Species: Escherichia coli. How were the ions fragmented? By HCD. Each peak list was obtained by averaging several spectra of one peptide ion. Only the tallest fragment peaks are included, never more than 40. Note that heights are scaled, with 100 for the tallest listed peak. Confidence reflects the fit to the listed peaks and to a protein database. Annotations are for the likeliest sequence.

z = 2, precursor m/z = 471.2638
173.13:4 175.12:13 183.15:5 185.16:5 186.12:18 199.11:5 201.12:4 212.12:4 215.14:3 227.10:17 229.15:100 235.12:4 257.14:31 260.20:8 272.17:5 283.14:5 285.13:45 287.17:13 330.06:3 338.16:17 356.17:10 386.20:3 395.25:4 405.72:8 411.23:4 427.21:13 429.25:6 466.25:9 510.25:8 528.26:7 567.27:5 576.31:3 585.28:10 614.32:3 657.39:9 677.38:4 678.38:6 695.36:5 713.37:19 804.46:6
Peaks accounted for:
y2	229.15
y7	657.39
y8	804.46
b2	285.13
b3	356.17
b4	427.21
b5	528.26
b6	585.28
b7	713.37
b8++	405.72
b3-H2O	338.16
b5-H2O	510.25
b6-H2O	567.27
b7-H2O	695.36
a2	257.14
int(GK)	186.12
int(TGK)	287.17
Proposed peptide: HFAATGKPL [0.99]
Elemental formula: C44H68N12O11; Matched intensity: 72%; Backbone bonds with an ion: 8 of 8; Order taken from the database: none